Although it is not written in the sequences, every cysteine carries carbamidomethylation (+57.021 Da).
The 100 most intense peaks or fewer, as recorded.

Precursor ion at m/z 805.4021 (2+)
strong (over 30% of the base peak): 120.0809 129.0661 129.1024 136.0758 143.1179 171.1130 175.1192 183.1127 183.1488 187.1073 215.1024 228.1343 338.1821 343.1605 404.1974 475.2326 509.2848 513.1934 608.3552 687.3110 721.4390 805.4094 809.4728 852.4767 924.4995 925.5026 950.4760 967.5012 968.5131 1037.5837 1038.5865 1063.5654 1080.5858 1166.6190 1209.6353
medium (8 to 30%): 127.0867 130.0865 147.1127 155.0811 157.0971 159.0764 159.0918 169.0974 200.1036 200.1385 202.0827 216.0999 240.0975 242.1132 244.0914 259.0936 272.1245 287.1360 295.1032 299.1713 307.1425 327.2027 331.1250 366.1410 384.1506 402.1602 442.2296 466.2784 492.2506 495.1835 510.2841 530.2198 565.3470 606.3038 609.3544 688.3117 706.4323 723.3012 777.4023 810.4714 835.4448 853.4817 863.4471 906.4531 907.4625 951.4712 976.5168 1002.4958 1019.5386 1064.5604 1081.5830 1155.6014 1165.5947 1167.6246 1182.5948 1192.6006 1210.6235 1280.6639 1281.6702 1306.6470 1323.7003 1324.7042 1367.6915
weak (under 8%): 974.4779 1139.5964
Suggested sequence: GAASNELDMIVK(+43.01)YR (0.90)
Modified residues: carbamylation on K12
Chemical formula: C68H112N20O23S
Theoretical neutral mass: 1608.7930 Da
Backbone bonds with an ion: 12 of 13
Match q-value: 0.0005
From protein: 14-3-3 protein epsilon (DPMN_015443, A0A9D4S663)
Residues: 74-87
Species: Dreissena polymorpha
Neutral mass: 1608.790 Da
Order not shown by the fragments: G1-A2
Identified fragments: 129.0661 -> b(2)+, 136.0758 -> Imm-Y, 175.1192 -> y(1)+, 200.1036 -> b(3)+, 287.1360 -> b(4)+, 331.1250 -> internal SNE, 338.1821 -> y(2)+, 384.1506 -> b(5)-NH3+, 402.1602 -> internal ASNE, 492.2506 -> y(3)-NH3+, 509.2848 -> y(3)+, 510.2841 -> y(3)+ isotope, 513.1934 -> b(6)-NH3+, 530.2198 -> b(6)+, 608.3552 -> y(4)+, 609.3544 -> y(4)+ isotope, 721.4390 -> y(5)+, 805.4094 -> parent++, 835.4448 -> y(6)-NH3+, 852.4767 -> y(6)+, 853.4817 -> y(6)+ isotope, 950.4760 -> y(7)-NH3+, 951.4712 -> y(7)-NH3+ isotope, 967.5012 -> y(7)+, 968.5131 -> y(7)+ isotope, 1063.5654 -> y(8)-NH3+, 1064.5604 -> y(8)-NH3+ isotope, 1080.5858 -> y(8)+, 1081.5830 -> y(8)+ isotope, 1192.6006 -> y(9)-NH3+, 1209.6353 -> y(9)+, 1306.6470 -> y(10)-NH3+

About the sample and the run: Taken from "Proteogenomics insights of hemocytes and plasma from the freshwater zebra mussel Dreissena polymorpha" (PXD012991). Species sampled: Dreissena polymorpha. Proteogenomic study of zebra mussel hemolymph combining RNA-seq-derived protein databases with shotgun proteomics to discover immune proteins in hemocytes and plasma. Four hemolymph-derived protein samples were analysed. Digestion: trypsin. The mass spectrometer was Q Exactive.